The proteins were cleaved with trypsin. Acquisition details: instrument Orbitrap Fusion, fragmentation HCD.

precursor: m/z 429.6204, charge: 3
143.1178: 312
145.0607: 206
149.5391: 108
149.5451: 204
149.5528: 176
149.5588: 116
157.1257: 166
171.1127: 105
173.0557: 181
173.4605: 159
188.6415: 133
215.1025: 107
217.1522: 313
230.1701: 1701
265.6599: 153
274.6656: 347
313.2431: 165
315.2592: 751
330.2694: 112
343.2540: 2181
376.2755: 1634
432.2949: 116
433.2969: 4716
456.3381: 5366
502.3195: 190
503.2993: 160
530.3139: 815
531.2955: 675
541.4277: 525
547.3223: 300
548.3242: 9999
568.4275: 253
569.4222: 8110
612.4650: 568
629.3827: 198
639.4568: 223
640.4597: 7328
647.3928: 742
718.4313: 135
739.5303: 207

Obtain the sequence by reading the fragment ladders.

The precursor, m/z 429.6204 with charge state 3+, has neutral mass 1285.839 Da.

y series, C-terminal end first, starting from the mass of water plus a proton (19.018):
y1 376.2755: +357.2577 = K(+229.16)
y2 433.2969: +57.0214 = G
y3 548.3242: +115.0273 = perhaps D
y4 647.3928: +99.0686 = V
y5 718.4313: +71.0385 = A
Interval from the last y ion to the full peptide (MH+): 568.42 = a gap (residues unknown)

b ladder, read from the N-terminal end, beginning with a proton (1.007):
b1 343.2540: +342.2467 = L/I with the terminal +229.16
b2 456.3381: +113.0841 = L/I
b3 569.4222: +113.0841 = L/I
b4 640.4597: +71.0375 = A
b5 739.5303: +99.0706 = V
Subtract the last b ion from the whole peptide (MH+, less water): 529.31 = a gap (residues unknown)

Together the steps give [TMT6plex]-LLLAV<gap 115.0273>GK[TMT6plex], with each open stretch written as its mass. Each L may be isoleucine.

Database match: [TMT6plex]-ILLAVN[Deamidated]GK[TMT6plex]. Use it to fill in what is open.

- N[Deamidated]: calculated 115.027, observed 115.0273
Its calculated mass is 1285.838 Da, and the precursor gives 1285.839.

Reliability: confident, 99%
Ions assigned:
int AV-CO 143.1178
int N[Deamidated]G-CO 145.0607
int AV 171.1127
int N[Deamidated]G 173.0557
y_1++ 188.6415
int VN[Deamidated] 215.1025
y_2++ 217.1522
tag ion 230.1701
y_3++ 274.6656
a_1 315.2592
b_1 343.2540
y_1 376.2755
y_2 433.2969
b_2 456.3381
y_3-H2O 530.3139
y_3-NH3 531.2955
a_3 541.4277
y_3 548.3242
b_3 569.4222
a_4 612.4650
y_4-H2O 629.3827
b_4 640.4597
y_4 647.3928
y_5 718.4313
b_5 739.5303